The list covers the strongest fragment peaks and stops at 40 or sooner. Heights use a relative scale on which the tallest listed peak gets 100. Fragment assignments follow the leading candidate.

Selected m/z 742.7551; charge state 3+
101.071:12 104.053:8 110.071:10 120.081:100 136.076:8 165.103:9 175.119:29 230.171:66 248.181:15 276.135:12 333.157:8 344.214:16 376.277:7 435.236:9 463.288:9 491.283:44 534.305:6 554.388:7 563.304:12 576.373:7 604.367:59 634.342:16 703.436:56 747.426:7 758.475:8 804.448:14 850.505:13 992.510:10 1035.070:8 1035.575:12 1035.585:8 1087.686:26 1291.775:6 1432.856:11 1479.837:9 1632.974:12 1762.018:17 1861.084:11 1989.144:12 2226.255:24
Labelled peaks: 175.119 -> y1; 435.236 -> y3; 534.305 -> y4; 1087.686 -> y7; 1291.775 -> y9; 1479.837 -> y11; 563.304 -> b3; 634.342 -> b4; 747.426 -> b5; 804.448 -> b6; 992.510 -> b8; 2226.255 -> p; 554.388 -> internal-PVK[TMT6plex]; 104.053 -> immonium M; 120.081 -> immonium F; 136.076 -> immonium Y; 230.171 -> cleaved tag
Assignment: [TMT6plex]-FGEAIGMGFPVK[TMT6plex]VPYR
Estimated probability: 99%
Other possibilities: none
Theoretical neutral mass: 2225.2437 Da | Precursor mass error: -0.1 ppm | Cleavages seen: 10 of 15 | Protein's organism: Homo sapiens | Neutral mass: 2225.243 Da | Residues the ladder does not order: F1-E3, P10-K12, P14-Y15

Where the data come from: The sample derives from Homo sapiens. Recorded for this sample: strain: iPSC line with NKX2-1 GFP and SFTPC tdTomato reporters; material: iPSC-derived alveolar epithelial type 2 cells; genotype: doxycycline-inducible KRAS G12D in AAVS1; extract: whole proteome; tmt mix: doxycycline vs vehicle. Digestion was done with trypsin. Analysis was carried out on Q Exactive HF-X. These are deconvoluted peaks, so an ion of higher charge, the precursor included, can appear at its 1+ m/z.